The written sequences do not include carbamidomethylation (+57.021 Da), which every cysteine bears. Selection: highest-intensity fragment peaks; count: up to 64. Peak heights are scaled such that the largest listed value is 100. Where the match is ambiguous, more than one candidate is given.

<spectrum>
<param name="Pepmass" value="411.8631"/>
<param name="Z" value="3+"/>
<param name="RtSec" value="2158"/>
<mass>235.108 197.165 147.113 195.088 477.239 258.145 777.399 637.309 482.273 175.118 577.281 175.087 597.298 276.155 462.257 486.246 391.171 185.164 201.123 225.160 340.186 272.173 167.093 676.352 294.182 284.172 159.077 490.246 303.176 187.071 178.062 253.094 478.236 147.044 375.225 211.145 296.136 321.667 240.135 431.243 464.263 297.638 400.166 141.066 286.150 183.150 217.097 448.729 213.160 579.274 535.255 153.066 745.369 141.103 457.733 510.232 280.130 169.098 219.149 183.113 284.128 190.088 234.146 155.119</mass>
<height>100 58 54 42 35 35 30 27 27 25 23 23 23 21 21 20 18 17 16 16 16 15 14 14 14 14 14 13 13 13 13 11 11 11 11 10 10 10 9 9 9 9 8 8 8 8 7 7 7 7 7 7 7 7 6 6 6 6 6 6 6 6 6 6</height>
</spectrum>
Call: DFGHTVDSVEK
Estimated confidence: very strong, 99%
Elemental formula: C53H80N14O20; Calculated mass: 1232.5673 Da; Precursor error: +0.1 ppm; Intensity explained: 37%; Bonds covered: 9 of 10; Protein: Spectrin beta chain, erythrocytic (Sptb, P15508); Location: 2027-2037; Protein's organism: Mus musculus; Neutral mass: 1232.567 Da; Order taken from the database: D1-F2
Peaks accounted for: 147.113 = y1, 235.108 = a2, 258.145 = y2-H2O, 276.155 = y2, 296.136 = int GHT, 375.225 = y3, 448.729 = y8-H2O²⁺, 457.733 = y8²⁺, 462.257 = y4, 477.239 = y9-H2O²⁺, 486.246 = y9²⁺, 577.281 = y5, 676.352 = y6, 777.399 = y7

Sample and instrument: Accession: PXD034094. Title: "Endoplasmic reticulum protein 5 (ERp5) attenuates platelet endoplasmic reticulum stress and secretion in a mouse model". The biological source of the sample is Mus musculus. Recorded for this sample: genotype: wild type; material: platelet releasate; treatment: thrombin 0.5 U/ml; time: 5 min; sex: male. Proteolysis was carried out with trypsin. Setup: Q Exactive HF, HCD.